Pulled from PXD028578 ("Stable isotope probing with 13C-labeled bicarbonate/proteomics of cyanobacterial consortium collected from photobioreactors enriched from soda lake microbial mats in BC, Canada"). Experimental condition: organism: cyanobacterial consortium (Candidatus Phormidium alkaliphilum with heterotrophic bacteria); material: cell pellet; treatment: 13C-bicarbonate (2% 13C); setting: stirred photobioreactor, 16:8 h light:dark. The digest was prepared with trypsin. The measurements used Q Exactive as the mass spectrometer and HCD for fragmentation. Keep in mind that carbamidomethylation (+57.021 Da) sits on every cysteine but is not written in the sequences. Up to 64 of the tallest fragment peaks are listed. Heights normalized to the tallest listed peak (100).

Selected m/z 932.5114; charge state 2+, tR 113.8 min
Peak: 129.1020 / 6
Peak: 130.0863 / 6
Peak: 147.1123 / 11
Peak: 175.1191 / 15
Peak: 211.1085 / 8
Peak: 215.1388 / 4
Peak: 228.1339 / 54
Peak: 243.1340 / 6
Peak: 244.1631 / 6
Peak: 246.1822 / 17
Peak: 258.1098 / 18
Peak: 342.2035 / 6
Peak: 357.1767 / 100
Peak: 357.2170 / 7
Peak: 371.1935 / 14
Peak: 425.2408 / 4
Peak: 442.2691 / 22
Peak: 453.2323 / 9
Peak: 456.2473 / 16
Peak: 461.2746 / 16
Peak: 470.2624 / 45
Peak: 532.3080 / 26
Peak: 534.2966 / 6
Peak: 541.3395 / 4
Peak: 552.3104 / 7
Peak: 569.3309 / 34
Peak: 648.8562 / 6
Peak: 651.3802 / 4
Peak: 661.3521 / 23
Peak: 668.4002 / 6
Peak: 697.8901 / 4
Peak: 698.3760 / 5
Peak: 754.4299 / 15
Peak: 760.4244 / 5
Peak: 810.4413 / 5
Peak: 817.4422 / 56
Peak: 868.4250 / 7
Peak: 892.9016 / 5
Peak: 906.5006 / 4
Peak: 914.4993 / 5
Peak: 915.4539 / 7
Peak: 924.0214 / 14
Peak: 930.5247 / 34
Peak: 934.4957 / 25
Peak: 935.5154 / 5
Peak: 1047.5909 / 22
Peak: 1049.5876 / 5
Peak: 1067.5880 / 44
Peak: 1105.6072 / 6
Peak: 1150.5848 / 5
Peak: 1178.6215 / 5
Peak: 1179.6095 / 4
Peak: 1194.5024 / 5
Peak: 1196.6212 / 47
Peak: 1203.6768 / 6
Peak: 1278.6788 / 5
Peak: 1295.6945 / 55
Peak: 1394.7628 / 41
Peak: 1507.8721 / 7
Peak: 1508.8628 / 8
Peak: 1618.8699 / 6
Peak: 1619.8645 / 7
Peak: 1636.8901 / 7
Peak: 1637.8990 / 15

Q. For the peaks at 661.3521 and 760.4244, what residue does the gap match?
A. Difference 99.0723, in line with valine (V) (residue mass 99.0684).

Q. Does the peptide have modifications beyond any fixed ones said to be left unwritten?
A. Modifications to report: none.

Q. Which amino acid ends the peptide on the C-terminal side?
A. K = lysine.

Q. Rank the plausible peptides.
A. VQEIVVEHLGVEASQVK
Chance of being right: 99%
Not ruled out: none in contention

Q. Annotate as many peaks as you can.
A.
129.1020 → y1-H2O
130.0863 → y1-NH3
147.1123 → y1
211.1085 → b2-NH3
215.1388 → int. EI-CO
228.1339 → b2
243.1340 → int. EI
246.1822 → y2
258.1098 → int. QE
342.2035 → int. EIV
357.1767 → b3
357.2170 → y3-NH3
371.1935 → int. QEI
442.2691 → a4
453.2323 → b4-NH3
461.2746 → y4
470.2624 → b4
532.3080 → y5
534.2966 → y10++
541.3395 → a5
552.3104 → b5-NH3
569.3309 → b5
651.3802 → b6-NH3
661.3521 → y6
668.4002 → b6
697.8901 → y13++
754.4299 → y14++
760.4244 → y7
810.4413 → y15-NH3++
817.4422 → y8
906.5006 → a8
930.5247 → y9
934.4957 → b8
1047.5909 → b9
1049.5876 → y10-H2O
1067.5880 → y10
1178.6215 → y11-H2O
1179.6095 → y11-NH3
1196.6212 → y11
1203.6768 → b11
1278.6788 → y12-NH3
1295.6945 → y12
1394.7628 → y13
1507.8721 → y14
1508.8628 → y14 13C
1618.8699 → b15
1619.8645 → y15-NH3
1636.8901 → y15

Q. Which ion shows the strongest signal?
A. Ion b3 is the peak at m/z 357.1767: the first 3 residues (VQE), charge 1+.

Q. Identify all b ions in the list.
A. b2, b3, b4, b5, b6, b8, b9, b11 and b15.